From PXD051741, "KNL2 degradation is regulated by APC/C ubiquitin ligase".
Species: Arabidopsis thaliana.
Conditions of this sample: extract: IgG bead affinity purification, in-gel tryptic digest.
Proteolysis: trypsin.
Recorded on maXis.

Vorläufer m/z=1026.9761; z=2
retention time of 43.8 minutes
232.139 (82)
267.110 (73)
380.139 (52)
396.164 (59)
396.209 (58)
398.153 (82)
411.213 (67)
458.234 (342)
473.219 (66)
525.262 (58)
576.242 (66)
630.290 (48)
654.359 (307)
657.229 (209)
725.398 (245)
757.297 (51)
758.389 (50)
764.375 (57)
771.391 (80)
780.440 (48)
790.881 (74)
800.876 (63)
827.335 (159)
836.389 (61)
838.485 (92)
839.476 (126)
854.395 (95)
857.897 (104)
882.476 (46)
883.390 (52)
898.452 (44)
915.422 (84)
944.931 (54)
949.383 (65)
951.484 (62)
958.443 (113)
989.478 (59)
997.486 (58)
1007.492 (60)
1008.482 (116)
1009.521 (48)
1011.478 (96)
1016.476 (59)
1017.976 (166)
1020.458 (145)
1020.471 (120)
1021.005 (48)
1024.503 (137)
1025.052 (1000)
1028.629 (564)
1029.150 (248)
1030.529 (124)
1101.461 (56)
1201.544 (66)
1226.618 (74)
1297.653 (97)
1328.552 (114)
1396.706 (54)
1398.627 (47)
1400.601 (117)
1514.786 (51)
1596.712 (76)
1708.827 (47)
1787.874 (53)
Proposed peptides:
#1 HEMSGDVAC[Carbamidomethyl]LDIAPVPEGR | 99%
Modified residues: carbamidomethylation on C9 | Precursor error: -1.4 ppm | Share of listed intensity explained: 31% | Bond coverage: 11 of 18 | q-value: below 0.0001 | Measured neutral mass: 2051.938 Da
Assigned peaks:
232.139: y2
267.110: b2
380.139: b3-H2O
398.153: b3
458.234: y4
654.359: y6
657.229: b6
725.398: y7
827.335: b8
838.485: y8
958.443: y18++
1017.976: p-H2O++
1226.618: y11
1297.653: y12
1328.552: b12
1396.706: y13